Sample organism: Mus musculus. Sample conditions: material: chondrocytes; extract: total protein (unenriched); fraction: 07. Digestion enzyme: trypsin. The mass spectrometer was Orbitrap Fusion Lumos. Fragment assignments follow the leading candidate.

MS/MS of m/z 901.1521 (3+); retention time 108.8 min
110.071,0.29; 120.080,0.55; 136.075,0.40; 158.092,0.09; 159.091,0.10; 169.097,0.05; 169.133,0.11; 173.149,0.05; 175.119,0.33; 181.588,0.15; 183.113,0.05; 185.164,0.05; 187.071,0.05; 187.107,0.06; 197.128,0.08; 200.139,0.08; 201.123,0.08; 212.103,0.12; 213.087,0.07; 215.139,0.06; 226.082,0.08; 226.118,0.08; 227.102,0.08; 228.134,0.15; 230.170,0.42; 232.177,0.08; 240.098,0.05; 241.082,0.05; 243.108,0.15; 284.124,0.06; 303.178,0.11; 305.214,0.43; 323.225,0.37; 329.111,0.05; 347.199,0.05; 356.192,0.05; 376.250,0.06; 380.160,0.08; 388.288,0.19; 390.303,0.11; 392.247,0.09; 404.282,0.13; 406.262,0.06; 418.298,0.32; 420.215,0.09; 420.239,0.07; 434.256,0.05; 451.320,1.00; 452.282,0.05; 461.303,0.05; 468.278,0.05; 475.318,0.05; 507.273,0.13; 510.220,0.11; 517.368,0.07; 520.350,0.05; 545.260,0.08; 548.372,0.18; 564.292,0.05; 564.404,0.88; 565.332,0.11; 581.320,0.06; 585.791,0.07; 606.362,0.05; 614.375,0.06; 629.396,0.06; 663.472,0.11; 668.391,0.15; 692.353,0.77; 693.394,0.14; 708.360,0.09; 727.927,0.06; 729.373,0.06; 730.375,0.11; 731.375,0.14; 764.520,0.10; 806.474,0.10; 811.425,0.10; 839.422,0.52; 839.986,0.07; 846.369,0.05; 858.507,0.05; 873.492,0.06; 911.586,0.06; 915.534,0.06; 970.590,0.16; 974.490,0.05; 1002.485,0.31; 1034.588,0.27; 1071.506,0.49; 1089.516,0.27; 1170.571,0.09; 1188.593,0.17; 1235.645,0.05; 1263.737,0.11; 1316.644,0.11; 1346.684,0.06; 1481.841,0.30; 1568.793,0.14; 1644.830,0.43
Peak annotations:
- 451.320: y1
- 564.404: y2
- 858.507: y4
- 915.534: y5
- 1568.793: y12
- 418.298: b1
- 565.332: b2
- 693.394: b3
- 806.474: b4
- 1034.588: b6
- 629.396: b3-CH4SO
- 970.590: b6-CH4SO
- 390.303: a1
- 284.124: int(PGE)
- 510.220: int(PPGEE)
- 136.075: immonium Y
- 305.214: intact tag
What it could be: {"[+304.2071]-IM[+15.9949]QLLDVPPGEESGGYMIK[+304.2071]": 0.95}
Mods: a TMTpro tag on the N-terminus, oxidation on M2 and a TMTpro tag on K19
Chemical formula: C108[13C]14H199N23[15N]4O36S2
Calculated mass: 2700.4364 Da
Mass error: -0.7 ppm
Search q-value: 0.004
Organism: Mus musculus
Observed mass: 2700.434 Da
Order not shown by the fragments: L5-D6, P8-G14, Y16-M17